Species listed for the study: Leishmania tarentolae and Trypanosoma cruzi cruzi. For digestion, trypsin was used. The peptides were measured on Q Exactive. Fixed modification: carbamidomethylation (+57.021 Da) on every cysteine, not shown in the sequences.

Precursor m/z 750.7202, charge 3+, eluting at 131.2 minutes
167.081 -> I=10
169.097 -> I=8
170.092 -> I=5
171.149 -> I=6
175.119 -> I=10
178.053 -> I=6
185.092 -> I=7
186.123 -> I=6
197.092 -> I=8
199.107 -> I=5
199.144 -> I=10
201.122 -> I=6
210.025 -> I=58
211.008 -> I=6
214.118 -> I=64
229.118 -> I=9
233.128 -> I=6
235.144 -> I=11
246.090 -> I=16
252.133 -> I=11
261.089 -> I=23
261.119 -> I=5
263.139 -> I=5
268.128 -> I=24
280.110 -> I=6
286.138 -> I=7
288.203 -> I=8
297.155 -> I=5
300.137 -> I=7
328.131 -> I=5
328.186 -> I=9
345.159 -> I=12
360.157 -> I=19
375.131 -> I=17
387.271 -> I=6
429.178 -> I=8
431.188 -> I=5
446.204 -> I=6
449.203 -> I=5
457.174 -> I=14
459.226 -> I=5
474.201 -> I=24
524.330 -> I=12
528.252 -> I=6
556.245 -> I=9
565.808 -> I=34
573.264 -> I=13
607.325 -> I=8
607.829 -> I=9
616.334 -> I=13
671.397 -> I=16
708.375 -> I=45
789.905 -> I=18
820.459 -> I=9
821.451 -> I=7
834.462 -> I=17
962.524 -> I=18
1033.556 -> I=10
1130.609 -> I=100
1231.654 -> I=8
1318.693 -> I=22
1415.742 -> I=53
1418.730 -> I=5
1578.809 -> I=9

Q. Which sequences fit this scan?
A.
1) VNMEVVYPSTPAQYFHVLR - confident, 99%

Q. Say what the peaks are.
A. 167.08 int(PS-H2O) | 169.10 int(PA) | 171.15 int(VV-CO) | 175.12 y_1 | 185.09 int(PS) | 186.12 a_2 | 197.09 b_2-NH3 | 199.11 int(TP) | 199.14 int(VV) | 201.12 int(EV-CO) | 214.12 b_2 | 229.12 int(EV) | 235.14 int(VY-CO) | 246.09 int(NM) | 261.09 int(ME) | 263.14 int(VY) | 268.13 int(PST-H2O) | 286.14 int(PST) | 288.20 y_2 | 297.16 int(PAQ) | 328.13 b_3-NH3 | 328.19 int(EVV) | 345.16 b_3 | 360.16 int(MEV) | 375.13 int(NME) | 387.27 y_3 | 446.20 a_4 | 449.20 int(YPST) | 457.17 b_4-NH3 | 459.23 int(MEVV) | 474.20 b_4 | 524.33 y_4 | 556.25 b_5-NH3 | 565.81 y_9++ | 573.26 b_5 | 607.33 y_10-H2O++ | 607.83 y_10-H2O++ iso1 | 616.33 y_10++ | 671.40 y_5 | 708.38 y_12++ | 789.91 y_13++ | 834.46 y_6 | 962.52 y_7 | 1033.56 y_8 | 1130.61 y_9 | 1231.65 y_10 | 1318.69 y_11 | 1415.74 y_12 | 1578.81 y_13

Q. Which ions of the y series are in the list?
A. y1, y2, y3, y4, y5, y6, y7, y8, y9, y10, y11, y12 and y13.